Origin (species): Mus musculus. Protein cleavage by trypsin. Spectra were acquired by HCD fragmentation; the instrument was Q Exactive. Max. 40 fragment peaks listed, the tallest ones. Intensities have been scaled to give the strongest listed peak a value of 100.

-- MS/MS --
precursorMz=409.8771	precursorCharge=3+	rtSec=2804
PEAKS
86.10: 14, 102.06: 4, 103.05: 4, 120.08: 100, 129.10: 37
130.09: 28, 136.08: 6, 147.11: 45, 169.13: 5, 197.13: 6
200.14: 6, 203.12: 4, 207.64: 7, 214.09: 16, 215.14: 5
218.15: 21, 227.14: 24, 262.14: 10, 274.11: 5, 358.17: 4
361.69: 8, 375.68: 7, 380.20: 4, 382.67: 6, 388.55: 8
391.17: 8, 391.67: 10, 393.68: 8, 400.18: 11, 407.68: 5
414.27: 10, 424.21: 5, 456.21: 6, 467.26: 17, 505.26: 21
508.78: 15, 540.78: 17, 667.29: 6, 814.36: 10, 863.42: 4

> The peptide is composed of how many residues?
Its length is 10 residues.

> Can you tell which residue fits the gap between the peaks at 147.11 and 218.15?
A difference of 71.04 is observed; it matches alanine (A), residue mass 71.04.

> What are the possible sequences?
FM(ox)ERYAPVAK
Posterior probability: 99%

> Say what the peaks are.
  147.11 y1
  218.15 y2
  414.27 y4
  207.64 y4++
  467.26 y8++
  540.78 y9++
  814.36 b6
  407.68 b6++
  456.21 b7++
  129.10 y1-H2O
  130.09 y1-NH3
  200.14 y2-H2O
  508.78 y9-CH4SO++
  388.55 p-CH4SO+++
  169.13 internal-PV-CO
  197.13 internal-PV
  102.06 Imm-E
  120.08 Imm-F
  136.08 Imm-Y

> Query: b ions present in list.
b6 and b7.

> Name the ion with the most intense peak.
m/z 120.08 is labelled Imm-F, which refers to the immonium ion of phenylalanine.